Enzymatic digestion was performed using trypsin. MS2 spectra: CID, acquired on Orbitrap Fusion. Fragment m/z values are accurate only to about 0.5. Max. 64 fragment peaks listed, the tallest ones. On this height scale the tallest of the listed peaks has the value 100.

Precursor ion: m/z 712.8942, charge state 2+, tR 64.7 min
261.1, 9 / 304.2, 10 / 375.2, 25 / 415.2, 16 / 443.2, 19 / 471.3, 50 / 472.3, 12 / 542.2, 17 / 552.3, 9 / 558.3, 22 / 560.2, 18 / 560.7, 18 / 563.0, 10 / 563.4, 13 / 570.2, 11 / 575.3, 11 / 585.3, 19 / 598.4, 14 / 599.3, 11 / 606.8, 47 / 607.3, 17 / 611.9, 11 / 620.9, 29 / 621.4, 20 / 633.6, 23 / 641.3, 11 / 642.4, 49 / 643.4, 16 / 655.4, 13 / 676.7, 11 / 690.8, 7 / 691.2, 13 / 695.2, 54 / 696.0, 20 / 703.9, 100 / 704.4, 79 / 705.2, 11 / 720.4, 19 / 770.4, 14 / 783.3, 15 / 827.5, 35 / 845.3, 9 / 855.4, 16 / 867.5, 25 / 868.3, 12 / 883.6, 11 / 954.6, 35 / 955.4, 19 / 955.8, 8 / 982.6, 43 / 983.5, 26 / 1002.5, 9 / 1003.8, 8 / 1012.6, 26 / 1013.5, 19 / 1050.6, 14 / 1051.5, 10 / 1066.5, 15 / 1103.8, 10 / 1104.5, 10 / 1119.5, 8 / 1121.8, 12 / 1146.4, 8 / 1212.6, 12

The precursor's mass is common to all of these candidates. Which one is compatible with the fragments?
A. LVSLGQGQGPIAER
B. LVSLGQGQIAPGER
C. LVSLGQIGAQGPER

The peptide is LVSLGQGQGPIAER (A). The b and y ions that match come to 16 for A, 13 for B and 9 for C.

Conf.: 0.99
Fragment annotation: {"703.9": "prec-18^2+", "471.3": "y4-17", "642.4": "y6", "606.8": "y12^2+", "827.5": "y8", "1012.6": "y10", "375.2": "y3", "585.3": "y5", "1013.5": "y10 13C", "643.4": "y6 13C", "783.3": "b8", "1050.6": "b11", "598.4": "b6", "770.4": "y7", "563.4": "y11^2+", "655.4": "b7", "1121.8": "b12", "1212.6": "y12", "472.3": "y4-17 13C", "304.2": "y2", "1051.5": "b11 13C"}